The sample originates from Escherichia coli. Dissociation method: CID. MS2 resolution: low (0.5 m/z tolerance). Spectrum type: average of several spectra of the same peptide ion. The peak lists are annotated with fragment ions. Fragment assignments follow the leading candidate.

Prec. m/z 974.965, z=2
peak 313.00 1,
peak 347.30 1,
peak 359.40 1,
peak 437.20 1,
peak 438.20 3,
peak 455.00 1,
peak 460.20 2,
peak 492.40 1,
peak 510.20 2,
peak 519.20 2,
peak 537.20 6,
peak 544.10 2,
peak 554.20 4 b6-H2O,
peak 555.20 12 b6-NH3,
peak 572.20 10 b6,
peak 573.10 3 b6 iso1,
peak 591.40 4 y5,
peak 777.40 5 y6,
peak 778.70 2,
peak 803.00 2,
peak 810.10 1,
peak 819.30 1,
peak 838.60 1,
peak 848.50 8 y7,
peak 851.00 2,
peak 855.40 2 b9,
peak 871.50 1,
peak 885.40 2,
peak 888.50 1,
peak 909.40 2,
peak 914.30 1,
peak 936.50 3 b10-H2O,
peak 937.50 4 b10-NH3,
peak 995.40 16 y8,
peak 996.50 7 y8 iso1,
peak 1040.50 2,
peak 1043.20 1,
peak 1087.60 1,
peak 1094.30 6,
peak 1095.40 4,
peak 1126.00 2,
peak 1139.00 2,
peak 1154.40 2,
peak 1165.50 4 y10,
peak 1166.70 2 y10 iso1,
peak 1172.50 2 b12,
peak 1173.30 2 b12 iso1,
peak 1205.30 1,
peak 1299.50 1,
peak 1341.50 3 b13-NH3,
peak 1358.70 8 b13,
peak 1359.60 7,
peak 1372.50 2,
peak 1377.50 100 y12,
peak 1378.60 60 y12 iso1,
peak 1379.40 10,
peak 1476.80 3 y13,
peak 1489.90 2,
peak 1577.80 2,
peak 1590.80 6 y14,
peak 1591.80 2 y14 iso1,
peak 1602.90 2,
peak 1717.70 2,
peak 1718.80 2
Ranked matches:
* GSDVNVPDAVFAWMLDGR (99%)
Modifications: none; Molecular formula: C86H129N23O27S; Share of listed intensity explained: 74%; Order taken from the database: G1-V4, P7-D8, M14-R18